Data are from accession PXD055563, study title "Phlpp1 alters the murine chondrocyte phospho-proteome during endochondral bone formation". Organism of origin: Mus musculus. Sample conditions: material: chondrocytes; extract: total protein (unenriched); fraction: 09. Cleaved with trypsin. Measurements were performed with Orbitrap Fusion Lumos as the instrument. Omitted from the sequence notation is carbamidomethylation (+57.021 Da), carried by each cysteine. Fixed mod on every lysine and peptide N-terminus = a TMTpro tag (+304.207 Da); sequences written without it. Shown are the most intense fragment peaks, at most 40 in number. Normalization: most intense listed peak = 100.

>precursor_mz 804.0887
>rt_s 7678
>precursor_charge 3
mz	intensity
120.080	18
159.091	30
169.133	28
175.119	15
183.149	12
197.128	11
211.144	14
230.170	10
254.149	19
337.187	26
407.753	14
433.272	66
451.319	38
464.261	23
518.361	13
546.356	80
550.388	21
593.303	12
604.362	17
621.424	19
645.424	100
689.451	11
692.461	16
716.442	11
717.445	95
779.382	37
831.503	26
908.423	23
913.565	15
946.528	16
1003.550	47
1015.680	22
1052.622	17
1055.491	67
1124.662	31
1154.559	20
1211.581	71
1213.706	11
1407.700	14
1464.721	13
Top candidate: QIVWN[Deamidated]GPVGVFEWEAFAR
Reliability: 0.99
Modified residues: deamidation on N5
Calculated mass: 2409.2442 Da
Precursor error: +0.0 ppm
Bonds covered: 14 of 17
Protein's organism: Mus musculus
Precursor neutral mass: 2409.244 Da
Annotated peaks: 120.080 (F immonium); 159.091 (W immonium); 169.133 (internal PV-CO); 175.119 (y1); 197.128 (internal PV); 254.149 (internal GPV); 433.272 (b1); 464.261 (y4); 518.361 (a2); 546.356 (b2); 593.303 (y5); 645.424 (b3); 779.382 (y6); 831.503 (b4); 908.423 (y7); 946.528 (b5); 1003.550 (b6); 1055.491 (y8); 1154.559 (y9); 1211.581 (y10); 1407.700 (y12); 1464.721 (y13)